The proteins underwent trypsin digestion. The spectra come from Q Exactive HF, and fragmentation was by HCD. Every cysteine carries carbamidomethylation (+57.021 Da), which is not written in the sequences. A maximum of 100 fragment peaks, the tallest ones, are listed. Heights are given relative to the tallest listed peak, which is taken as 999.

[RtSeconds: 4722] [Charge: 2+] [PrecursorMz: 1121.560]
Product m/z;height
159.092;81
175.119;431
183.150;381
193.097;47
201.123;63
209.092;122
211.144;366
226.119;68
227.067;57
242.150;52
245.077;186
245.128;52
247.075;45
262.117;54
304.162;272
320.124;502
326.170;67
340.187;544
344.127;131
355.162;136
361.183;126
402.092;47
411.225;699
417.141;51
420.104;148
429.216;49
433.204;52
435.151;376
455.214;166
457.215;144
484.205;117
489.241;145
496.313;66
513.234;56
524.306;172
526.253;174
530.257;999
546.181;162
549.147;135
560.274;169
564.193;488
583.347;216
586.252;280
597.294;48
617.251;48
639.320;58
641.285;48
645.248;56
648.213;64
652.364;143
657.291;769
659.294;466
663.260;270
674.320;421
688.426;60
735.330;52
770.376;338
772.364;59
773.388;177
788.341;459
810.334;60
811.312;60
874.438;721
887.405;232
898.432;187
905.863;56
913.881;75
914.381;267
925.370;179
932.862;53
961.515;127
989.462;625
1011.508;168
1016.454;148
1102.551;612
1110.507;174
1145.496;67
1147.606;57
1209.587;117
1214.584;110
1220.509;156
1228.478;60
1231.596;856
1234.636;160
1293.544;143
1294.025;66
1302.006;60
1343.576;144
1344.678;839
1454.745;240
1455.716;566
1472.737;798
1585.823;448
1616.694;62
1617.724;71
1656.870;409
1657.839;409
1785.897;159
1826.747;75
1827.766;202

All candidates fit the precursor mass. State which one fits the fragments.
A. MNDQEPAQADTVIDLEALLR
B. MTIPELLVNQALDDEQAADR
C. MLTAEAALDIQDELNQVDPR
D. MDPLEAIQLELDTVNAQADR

Selected: D, MDPLEAIQLELDTVNAQADR.

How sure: 0.99
Ion assignments:
m/z 175.119: y1
m/z 361.183: y3
m/z 489.241: y4
m/z 560.274: y5
m/z 674.320: y6
m/z 773.388: y7
m/z 874.438: y8
m/z 989.462: y9
m/z 1102.551: y10
m/z 1231.596: y11
m/z 1344.678: y12
m/z 1472.737: y13
m/z 1585.823: y14
m/z 1656.870: y15
m/z 1785.897: y16
m/z 247.075: b2
m/z 344.127: b3
m/z 457.215: b4
m/z 586.252: b5
m/z 657.291: b6
m/z 770.376: b7
m/z 898.432: b8
m/z 1011.508: b9
m/z 1454.745: y13-18
m/z 1455.716: y13-17
m/z 429.216: a4
m/z 183.150: PL-28 internal
m/z 201.123: TV internal
m/z 211.144: PL internal
m/z 242.150: IQ internal
m/z 326.170: DPL internal
m/z 340.187: PLE internal
m/z 411.225: PLEA internal
m/z 455.214: DPLE internal
m/z 524.306: PLEAI internal
m/z 652.364: PLEAIQ internal